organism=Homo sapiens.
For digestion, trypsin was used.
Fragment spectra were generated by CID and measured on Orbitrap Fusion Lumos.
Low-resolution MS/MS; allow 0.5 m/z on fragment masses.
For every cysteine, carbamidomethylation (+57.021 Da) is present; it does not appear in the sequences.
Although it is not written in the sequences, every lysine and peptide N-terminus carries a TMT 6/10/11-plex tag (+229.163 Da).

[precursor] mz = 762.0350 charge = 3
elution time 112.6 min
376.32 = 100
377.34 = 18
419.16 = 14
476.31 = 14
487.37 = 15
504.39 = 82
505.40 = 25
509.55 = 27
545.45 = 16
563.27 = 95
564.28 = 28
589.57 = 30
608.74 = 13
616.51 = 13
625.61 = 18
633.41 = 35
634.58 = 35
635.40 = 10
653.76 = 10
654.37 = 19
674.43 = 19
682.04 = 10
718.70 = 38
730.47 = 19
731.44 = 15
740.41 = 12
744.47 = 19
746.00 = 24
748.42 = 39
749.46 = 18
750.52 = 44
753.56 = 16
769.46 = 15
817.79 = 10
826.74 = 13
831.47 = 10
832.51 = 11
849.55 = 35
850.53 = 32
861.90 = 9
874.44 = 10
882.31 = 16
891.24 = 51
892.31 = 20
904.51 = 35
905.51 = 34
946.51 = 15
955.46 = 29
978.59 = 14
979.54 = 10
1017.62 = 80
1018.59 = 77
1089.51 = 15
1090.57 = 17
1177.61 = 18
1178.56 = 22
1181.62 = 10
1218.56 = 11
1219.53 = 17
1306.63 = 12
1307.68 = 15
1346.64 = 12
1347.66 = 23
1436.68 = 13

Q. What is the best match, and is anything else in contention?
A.
1. DMSPPFICEETDEQK (prob. 99%)

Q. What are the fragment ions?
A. y1 376.32, y1 isotope 377.34, b2 476.31, y2-17 487.37, y2 504.39, y2 isotope 505.40, b7^2 509.55, b3 563.27, b3 isotope 564.28, b8^2 589.57, y3 633.41, y8^2 634.58, b9^2 653.76, y9-18^2 682.04, b10^2 718.70, y4-18 730.47, y4 748.42, y4 isotope 749.46, b12^2 826.74, y5-18 831.47, y5-17 832.51, y5 849.55, b13^2 891.24, b6 904.51, y6 978.59, y6 isotope 979.54, b7 1017.62, y7-17 1090.57, b8 1177.61, b9 1306.63

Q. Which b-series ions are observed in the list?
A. b2, b3, b6, b7, b8, b9, b10, b12 and b13.

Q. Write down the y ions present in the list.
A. y1, y2, y3, y4, y5, y6 and y8.

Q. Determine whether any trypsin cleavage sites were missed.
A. No site was missed.

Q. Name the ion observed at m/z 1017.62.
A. That peak, m/z 1017.62, is b7: the first 7 residues (DMSPPFI), charge 1+.